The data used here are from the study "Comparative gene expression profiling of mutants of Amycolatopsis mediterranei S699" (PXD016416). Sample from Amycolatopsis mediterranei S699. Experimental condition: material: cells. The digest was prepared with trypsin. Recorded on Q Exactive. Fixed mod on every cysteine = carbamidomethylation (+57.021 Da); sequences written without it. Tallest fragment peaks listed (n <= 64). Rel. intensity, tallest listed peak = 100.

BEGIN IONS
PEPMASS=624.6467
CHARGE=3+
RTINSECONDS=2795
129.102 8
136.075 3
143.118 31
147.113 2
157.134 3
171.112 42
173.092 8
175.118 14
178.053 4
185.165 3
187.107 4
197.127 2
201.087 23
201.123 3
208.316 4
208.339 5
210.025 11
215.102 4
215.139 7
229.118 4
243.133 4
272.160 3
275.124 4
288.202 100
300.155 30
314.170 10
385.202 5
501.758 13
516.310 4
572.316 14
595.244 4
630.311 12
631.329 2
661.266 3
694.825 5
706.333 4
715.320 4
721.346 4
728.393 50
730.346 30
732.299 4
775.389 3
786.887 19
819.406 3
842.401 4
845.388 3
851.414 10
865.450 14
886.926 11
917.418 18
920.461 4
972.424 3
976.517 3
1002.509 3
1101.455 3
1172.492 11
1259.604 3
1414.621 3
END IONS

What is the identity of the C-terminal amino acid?
R (arginine).

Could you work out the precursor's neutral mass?
Result 1870.918 Da; calc: (m/z − 1.00728) × 3.

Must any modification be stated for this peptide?
Negative.

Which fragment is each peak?
y_2 = 288.202 | y_6 = 728.393 | b_2 = 171.112 | a_2 = 143.118 | y_13²⁺ = 730.346 | b_3 = 300.155 | internal AE = 201.087 | y_14²⁺ = 786.887 | y_1 = 175.118 | y_7 = 865.450 | y_8²⁺ = 501.758 | y_11²⁺ = 630.311 | y_16²⁺ = 886.926 | y_15²⁺ = 851.414 | internal AEL = 314.170 | internal AE-CO = 173.092 | internal EL-CO = 215.139 | y_12²⁺ = 694.825 | y_4 = 516.310 | y_13-H2O²⁺ = 721.346 | internal DI = 229.118 | y_15-H2O²⁺ = 842.401 | internal HH = 275.124 | internal EL = 243.133 | y_8 = 1002.509 | a_3 = 272.160 | internal DI-CO = 201.123 | y_11 = 1259.604

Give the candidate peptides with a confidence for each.
VAELAEAADHHPDIDIR
Posterior probability: 0.99
Could also be: none

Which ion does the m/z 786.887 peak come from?
Ion y_14²⁺ is the peak at m/z 786.887: the last 14 residues (LAEAADHHPDIDIR), charge 2+.

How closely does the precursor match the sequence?
Computed m/z 624.6464, giving +0.5 ppm error.

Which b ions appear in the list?
b2 and b3.

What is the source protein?
Putative pterin-4-alpha-carbinolamine dehydratase (RAM_41320, A0A9R0P5W0), residues 44 to 60.